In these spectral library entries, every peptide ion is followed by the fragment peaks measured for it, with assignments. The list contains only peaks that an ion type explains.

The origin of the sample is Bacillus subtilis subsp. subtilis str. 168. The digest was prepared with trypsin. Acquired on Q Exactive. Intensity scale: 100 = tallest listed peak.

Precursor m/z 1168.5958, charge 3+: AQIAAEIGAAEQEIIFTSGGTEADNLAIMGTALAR
120.081/18 (immonium F)
143.082/8 (int AA)
175.119/24 (y1)
183.077/8 (b2-NH3)
185.129/9 (int IA)
200.103/71 (b2)
201.087/8 (int AE)
243.134/7 (int EI)
245.130/9 (int IM)
246.156/23 (y2)
258.109/7 (int EQ)
261.159/6 (int IF)
272.124/10 (int AAE)
313.187/32 (b3)
343.162/7 (int DNL)
359.239/15 (y3)
367.196/6 (b4-NH3)
384.223/22 (b4)
430.276/29 (y4)
438.234/5 (b5-NH3)
455.261/15 (b5)
458.189/6 (int AEQE)
531.325/8 (y5)
584.305/49 (b6)
588.345/79 (y6)
697.389/22 (b7)
719.388/100 (y7)
754.408/10 (b8)
825.439/19 (b9)
832.470/62 (y8)
896.484/8 (b10)
903.508/74 (y9)
1016.587/17 (y10)
1130.634/26 (y11)
1245.671/20 (y12)
1282.614/25 (b13)
1316.695/47 (y13)
1395.716/8 (b14)
1445.725/27 (y14)
1660.813/17 (y17)
1747.852/10 (y18)
How sure: 99%

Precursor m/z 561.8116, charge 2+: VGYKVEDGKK
101.108/2 (immonium K)
129.103/100 (a2)
130.087/21 (y1-NH3)
136.076/54 (immonium Y)
147.113/34 (y1)
157.097/8 (b2)
186.124/11 (int GK)
275.209/3 (y2)
292.166/14 (a3)
301.152/3 (int DGK)
320.161/4 (b3)
332.230/21 (y3)
344.145/1 (int VED)
349.187/3 (int GYK)
401.165/1 (int VEDG)
430.245/2 (b4-H2O)
447.258/5 (y4)
448.258/9 (b4)
472.242/4 (int KVED)
503.273/1 (y9-H2O++)
547.328/8 (b5)
558.290/3 (y5-H2O)
576.299/13 (y5)
657.356/8 (y6-H2O)
675.367/36 (y6)
785.457/2 (y7-H2O)
791.395/9 (b7)
803.464/23 (y7)
848.415/1 (b8)
966.526/11 (y8)
976.519/6 (b9)
1023.549/27 (y9)
1122.619/53 (precursor)
How sure: 99%